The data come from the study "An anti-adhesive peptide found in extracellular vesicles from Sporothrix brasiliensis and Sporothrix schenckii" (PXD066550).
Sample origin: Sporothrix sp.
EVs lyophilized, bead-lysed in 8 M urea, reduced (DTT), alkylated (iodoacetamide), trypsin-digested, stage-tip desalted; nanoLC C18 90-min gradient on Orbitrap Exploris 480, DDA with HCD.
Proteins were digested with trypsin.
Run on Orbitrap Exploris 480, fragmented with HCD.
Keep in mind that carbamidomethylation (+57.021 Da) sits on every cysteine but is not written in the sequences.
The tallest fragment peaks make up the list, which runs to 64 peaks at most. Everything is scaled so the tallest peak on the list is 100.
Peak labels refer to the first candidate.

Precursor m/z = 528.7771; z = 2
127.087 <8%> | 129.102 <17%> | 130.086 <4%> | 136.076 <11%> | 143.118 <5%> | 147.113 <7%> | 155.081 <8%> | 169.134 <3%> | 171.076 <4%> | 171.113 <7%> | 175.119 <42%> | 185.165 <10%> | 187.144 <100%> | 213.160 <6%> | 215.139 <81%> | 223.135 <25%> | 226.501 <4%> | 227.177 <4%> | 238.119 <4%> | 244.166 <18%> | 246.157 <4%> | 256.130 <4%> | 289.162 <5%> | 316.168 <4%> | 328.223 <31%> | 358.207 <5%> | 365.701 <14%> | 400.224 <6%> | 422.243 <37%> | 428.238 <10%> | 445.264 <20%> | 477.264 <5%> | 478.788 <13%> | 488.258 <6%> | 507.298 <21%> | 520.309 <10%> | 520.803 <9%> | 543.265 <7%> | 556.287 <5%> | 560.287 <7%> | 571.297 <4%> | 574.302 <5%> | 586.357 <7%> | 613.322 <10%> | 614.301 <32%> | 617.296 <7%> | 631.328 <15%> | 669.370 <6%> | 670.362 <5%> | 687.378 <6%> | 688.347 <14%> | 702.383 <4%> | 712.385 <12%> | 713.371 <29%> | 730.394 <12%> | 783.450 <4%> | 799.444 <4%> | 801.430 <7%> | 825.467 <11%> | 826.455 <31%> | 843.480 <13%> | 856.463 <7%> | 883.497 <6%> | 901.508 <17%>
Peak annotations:
y1 +R	175.12
y2 +A	246.16
y5 +AGN	488.26
y6 +E	617.30
y7 +A	688.35
y8 +L	801.43
b2 +GP	155.08
b3 +T	256.13
b3-H2O	238.12
b5-H2O	422.24
a2	127.09
Likeliest peptide: GPTLAEAGNAR
Confidence: almost certain
Also possible: none found
Modified residues: none
Calculated monoisotopic mass: 1055.5360 Da
Precursor mass error: +3.5 ppm
Share of listed intensity explained: 16%
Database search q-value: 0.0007
Observed mass: 1055.540 Da
Residues whose order the peaks leave open: G1-P2, A7-N9